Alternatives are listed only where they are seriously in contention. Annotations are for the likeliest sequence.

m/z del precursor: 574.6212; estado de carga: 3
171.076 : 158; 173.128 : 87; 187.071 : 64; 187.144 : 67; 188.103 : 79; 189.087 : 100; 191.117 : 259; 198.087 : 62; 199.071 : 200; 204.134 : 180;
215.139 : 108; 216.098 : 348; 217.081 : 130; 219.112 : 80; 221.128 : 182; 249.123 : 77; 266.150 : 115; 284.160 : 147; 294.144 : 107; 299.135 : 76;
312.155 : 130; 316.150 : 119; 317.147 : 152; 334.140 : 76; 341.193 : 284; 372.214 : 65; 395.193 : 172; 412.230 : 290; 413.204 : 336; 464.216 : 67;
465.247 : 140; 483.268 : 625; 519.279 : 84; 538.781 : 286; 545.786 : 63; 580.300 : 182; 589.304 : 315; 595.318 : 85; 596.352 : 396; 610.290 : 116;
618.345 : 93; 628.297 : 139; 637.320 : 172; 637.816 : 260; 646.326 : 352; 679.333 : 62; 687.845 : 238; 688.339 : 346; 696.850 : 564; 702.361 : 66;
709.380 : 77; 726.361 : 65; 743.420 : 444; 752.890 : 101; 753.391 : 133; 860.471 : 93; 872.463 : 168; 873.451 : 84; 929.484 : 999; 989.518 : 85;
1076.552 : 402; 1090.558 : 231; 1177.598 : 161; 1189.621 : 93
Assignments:
- y2, 204.134
- y3, 341.193
- y4, 412.230
- y5, 483.268
- y6, 596.352
- y7, 743.420
- y7 2+, 372.214
- y8, 872.463
- y9, 929.484
- y9 2+, 465.247
- y10, 1076.552
- y10 2+, 538.781
- y11, 1177.598
- y11 2+, 589.304
- y12 2+, 646.326
- y13 2+, 696.850
- y14 2+, 753.391
- b2, 217.081
- y11-H2O 2+, 580.300
- y12-H2O 2+, 637.320
- y12-NH3 2+, 637.816
- y13-H2O 2+, 687.845
- y13-NH3 2+, 688.339
- b2-H2O, 199.071
- b3-H2O, 312.155
- b4-H2O, 413.204
- b6-H2O, 628.297
- a2, 189.087
- GE internal, 187.071
- IT-CO internal, 187.144
- TN-CO internal, 188.103
- TN-H2O internal, 198.087
- IT internal, 215.139
- TN internal, 216.098
- TF-CO internal, 221.128
- TF internal, 249.123
- TNT-H2O internal, 299.135
- TNT internal, 317.147
- FGE internal, 334.140
- TNTF internal, 464.216
Match: ESITNTFGEFLAAHGK - confident, 99%
Modifications: none
Theoretical neutral mass: 1720.8420 Da
Precursor error: -0.2 ppm
Explained intensity: 78%
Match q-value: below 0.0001
Protein: 2,3-bisphosphoglycerate-independent phosphoglycerate mutase (gpmI, A0ABV1D7Z7)
Precursor neutral mass: 1720.842 Da
Order taken from the database: E1-S2, G15-K16

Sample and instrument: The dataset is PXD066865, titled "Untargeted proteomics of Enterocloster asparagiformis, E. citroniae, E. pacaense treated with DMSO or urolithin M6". Protease: trypsin. Run on Orbitrap Fusion.